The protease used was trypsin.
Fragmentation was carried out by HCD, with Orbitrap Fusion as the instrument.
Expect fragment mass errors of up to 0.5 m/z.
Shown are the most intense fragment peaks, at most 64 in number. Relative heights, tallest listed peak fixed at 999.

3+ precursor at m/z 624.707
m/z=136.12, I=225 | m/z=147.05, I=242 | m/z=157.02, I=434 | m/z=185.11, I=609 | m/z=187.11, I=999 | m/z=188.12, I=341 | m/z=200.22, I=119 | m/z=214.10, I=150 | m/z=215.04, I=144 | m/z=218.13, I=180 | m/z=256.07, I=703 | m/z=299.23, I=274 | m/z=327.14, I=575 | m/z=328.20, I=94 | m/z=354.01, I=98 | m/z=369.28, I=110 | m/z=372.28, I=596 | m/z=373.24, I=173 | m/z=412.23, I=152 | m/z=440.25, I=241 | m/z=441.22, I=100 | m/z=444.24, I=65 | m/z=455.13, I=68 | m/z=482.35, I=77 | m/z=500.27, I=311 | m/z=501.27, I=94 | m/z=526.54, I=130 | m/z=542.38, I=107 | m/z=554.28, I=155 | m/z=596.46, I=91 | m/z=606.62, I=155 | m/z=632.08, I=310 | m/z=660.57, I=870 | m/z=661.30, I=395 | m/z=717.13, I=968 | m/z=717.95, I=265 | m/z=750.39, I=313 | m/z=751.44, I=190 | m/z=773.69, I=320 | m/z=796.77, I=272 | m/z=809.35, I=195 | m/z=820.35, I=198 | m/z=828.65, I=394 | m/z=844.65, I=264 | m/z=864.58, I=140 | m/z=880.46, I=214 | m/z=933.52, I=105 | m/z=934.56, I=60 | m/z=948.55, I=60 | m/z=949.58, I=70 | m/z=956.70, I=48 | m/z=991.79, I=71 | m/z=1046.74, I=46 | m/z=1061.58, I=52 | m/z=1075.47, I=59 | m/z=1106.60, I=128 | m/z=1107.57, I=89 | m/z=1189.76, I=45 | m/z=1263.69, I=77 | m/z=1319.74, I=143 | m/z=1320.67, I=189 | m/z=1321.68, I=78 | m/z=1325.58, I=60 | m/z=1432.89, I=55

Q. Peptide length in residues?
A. 19 residues.

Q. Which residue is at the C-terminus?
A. K = lysine.

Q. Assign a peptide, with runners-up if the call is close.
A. IAAAILGGVDQIHIKPGAK [99%]

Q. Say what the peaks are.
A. 147.05 is y1, 218.13 is y2, 372.28 is y4, 187.11 is y4^2+, 500.27 is y5, 750.39 is y7, 1106.60 is y10, 554.28 is y10^2+, 632.08 is y12^2+, 1319.74 is y13, 660.57 is y13^2+, 1432.89 is y14, 717.13 is y14^2+, 773.69 is y15^2+, 809.35 is y16^2+, 844.65 is y17^2+, 880.46 is y18^2+, 185.11 is b2, 256.07 is b3, 327.14 is b4, 440.25 is b5, 482.35 is y5-H2O, 157.02 is a2, 412.23 is a5, 373.24 is y4 13C, 501.27 is y5 13C, 751.44 is y7 13C, 1107.57 is y10 13C